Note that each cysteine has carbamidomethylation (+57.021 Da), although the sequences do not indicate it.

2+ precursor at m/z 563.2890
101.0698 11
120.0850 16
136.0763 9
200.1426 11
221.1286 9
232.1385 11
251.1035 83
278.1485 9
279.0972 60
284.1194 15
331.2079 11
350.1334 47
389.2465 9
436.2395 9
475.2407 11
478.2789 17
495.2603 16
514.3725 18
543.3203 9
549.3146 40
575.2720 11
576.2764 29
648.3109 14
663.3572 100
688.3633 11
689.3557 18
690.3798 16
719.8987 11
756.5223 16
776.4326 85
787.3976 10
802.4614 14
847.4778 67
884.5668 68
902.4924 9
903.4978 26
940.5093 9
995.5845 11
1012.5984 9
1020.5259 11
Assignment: DYALNAFVGR [99%]
Modifications: none
Chemical formula: C51H76N14O15
Error: +1.8 ppm
Share of listed intensity explained: 55%
Backbone bonds with an ion: 7 of 9
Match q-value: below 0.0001
Order not shown by the fragments: D1-Y2, G9-R10
Assignments:
Y immonium 136.08
y2 232.14
a2 251.10
b2 279.10
y3 331.21
b3 350.13
y4 478.28
y5 549.31
y6 663.36
y7 776.43
y8 847.48

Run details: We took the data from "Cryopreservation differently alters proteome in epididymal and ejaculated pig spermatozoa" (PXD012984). This one is from Sus scrofa domesticus. Recorded for this sample: material: spermatozoa. Proteins were subjected to digestion with trypsin. The peptides were measured on TripleTOF 5600.